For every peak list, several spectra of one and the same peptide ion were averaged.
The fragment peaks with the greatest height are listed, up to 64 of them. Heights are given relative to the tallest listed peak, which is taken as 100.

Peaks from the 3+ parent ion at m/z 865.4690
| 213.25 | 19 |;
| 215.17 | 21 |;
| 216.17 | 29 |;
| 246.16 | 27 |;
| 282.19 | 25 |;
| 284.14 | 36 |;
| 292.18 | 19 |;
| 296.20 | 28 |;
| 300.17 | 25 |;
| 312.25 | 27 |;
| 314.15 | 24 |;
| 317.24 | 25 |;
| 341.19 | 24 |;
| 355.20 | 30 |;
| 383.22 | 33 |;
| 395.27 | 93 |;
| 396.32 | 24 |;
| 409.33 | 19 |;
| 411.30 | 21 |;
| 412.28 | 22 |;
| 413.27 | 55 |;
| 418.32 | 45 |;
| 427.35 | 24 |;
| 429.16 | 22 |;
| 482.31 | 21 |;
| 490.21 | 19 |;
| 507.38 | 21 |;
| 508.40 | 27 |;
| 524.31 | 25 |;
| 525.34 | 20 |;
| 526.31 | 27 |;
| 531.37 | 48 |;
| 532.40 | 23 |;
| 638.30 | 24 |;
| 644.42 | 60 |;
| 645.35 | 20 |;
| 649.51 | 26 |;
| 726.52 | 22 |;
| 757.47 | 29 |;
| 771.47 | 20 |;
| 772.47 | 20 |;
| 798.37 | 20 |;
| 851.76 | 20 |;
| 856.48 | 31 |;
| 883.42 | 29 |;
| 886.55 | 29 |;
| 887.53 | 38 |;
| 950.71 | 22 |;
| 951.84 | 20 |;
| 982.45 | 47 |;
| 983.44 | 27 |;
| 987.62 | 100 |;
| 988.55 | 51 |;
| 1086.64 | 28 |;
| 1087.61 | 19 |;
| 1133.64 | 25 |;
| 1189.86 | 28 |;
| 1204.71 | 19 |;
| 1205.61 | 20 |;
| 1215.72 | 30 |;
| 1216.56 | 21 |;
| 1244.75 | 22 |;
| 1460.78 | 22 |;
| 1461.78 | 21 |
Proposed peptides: {"VVLTIPAPADAN[+0.9840]SEEVTEILLTAAR": "secure, 99%"}
Intensity explained: 47%
Cleavages seen: 13 of 24
Source protein: Miniconductance mechanosensitive channel MscM (mscM, P39285)
Location: 991-1015
Species: Escherichia coli
Stretches of unproven order: V1-L3, P6-E14, A24-R25
Ion assignments: 246.16 -> y(2), 284.14 -> a(3), 300.17 -> y(3)-NH3, 312.25 -> b(3), 317.24 -> y(3), 395.27 -> b(4)-H2O, 396.32 -> b(4)-H2O iso1, 413.27 -> b(4), 418.32 -> y(4), 508.40 -> b(5)-H2O, 526.31 -> b(5), 531.37 -> y(5), 532.40 -> y(5) iso1, 644.42 -> y(6), 645.35 -> y(6) iso1, 757.47 -> y(7), 886.55 -> y(8), 987.62 -> y(9), 988.55 -> y(9) iso1, 1086.64 -> y(10), 1087.61 -> y(10) iso1, 1215.72 -> y(11), 1216.56 -> y(11) iso1

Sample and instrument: The sample was prepared from Escherichia coli. Fragmentation mode: HCD. Fragment masses are of low resolution, good to about 0.5 m/z.